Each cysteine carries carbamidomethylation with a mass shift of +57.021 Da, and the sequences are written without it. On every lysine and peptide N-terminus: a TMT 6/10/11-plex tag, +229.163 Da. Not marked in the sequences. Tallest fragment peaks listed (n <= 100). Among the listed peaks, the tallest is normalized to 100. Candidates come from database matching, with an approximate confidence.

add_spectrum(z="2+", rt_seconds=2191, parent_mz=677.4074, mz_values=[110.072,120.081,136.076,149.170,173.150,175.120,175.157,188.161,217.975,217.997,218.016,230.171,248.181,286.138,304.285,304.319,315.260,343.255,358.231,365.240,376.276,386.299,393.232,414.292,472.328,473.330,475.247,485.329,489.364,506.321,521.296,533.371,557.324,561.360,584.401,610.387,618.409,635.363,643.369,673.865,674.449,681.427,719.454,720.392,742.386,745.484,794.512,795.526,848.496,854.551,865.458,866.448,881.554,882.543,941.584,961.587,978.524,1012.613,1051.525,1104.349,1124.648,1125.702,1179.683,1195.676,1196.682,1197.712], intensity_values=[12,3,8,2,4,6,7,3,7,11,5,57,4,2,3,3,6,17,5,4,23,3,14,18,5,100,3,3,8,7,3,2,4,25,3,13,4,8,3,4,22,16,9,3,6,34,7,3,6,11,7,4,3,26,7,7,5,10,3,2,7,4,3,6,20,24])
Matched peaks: 136.076 -> imm Y, 230.171 -> intact tag, 365.240 -> a1, 376.276 -> y1, 393.232 -> b1, 472.328 -> y2-NH3, 489.364 -> y2, 506.321 -> b2, 618.409 -> y3, 635.363 -> b3, 719.454 -> y4, 848.496 -> y5, 865.458 -> b5, 961.587 -> y6, 978.524 -> b6
Likeliest peptide: YIETELK
P(correct): 0.99
PTMs: only the fixed ones
Mass error: +3.3 ppm
Explained intensity: 26%
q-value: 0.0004
Protein match: Similar to human chromosome 9 open reading frame 78 (C3h9orf78, D3ZKZ0)
Residues: 118-124
Species: Rattus norvegicus
Neutral mass: 1352.800 Da
Probably mixed in: LAFIAHPK (2+, m/z 677.94): 414.292 -> b2, 473.330 -> y2, 561.360 -> b3, 610.387 -> y3, 674.449 -> b4, 681.427 -> y4, 745.484 -> b5, 794.512 -> y5, 882.543 -> b6, 941.584 -> y6, 1012.613 -> y7

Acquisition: Taxonomy: Rattus norvegicus. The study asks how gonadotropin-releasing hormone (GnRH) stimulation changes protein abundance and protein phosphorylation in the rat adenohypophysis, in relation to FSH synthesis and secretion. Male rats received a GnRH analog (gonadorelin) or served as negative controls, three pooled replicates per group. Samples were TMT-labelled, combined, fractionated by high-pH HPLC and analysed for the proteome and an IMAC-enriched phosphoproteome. Protease for the digest: trypsin. The spectra come from Q Exactive HF, and fragmentation was by HCD.